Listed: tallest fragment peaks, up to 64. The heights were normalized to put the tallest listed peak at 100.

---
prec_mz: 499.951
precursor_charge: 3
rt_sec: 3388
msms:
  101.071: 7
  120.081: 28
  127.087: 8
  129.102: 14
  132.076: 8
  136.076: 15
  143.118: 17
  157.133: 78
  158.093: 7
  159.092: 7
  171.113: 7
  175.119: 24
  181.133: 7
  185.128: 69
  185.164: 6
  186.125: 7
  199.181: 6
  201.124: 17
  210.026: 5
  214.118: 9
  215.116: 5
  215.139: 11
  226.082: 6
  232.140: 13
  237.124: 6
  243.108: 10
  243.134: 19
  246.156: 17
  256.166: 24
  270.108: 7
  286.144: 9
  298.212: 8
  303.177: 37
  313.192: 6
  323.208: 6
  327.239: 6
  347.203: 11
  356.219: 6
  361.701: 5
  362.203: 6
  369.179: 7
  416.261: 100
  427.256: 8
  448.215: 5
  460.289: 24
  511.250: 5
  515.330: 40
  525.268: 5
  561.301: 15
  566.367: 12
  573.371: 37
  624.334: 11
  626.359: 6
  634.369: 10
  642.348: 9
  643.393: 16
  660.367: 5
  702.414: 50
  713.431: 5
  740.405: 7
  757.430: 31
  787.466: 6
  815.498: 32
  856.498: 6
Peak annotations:
y1 175.119
y2 232.140
y3 303.177
y4 416.261
y5 515.330
y6 643.393
y7 757.430
y8 856.498
b2 185.128
b3 256.166
b7 642.348
y1-NH3 158.093
y2-NH3 215.116
y6-NH3 626.359
y7-NH3 740.405
b7-H2O 624.334
a2 157.133
internal AV-CO 143.118
internal AV 171.113
internal VN-CO 186.125
internal TV 201.124
internal VN 214.118
internal NQ 243.108
imm(Q) 101.071
ID: LAAVDATVNQVLAGR
Confidence: 0.99
Elemental formula: C64H112N20O21; Calculated mass: 1496.8311 Da; Share of listed intensity explained: 55%; Bonds covered: 10 of 14; Source protein: Protein disulfide-isomerase A6 (PDIA6, A0ABI7X3W3); Position in protein: 217-231; Taxon: Felis catus; Residues whose order the peaks leave open: L1-A2, V4-T7
Probable second peptide in the scan: ALIEILATR, 2+, precursor 500.31. Ions: b3 298.212, y3 347.203, b4 427.256, y4 460.289, y5 573.371, y6 702.414, y7 815.498

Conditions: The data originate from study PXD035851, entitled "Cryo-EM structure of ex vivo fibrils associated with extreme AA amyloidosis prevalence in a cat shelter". Origin (species): Felis catus. Sample conditions: strain: domestic short hair; material: kidney; health: AA amyloidosis with renal failure; setting: animal shelter. Proteins were digested with trypsin. Fragmentation by HCD; spectra measured on Q Exactive.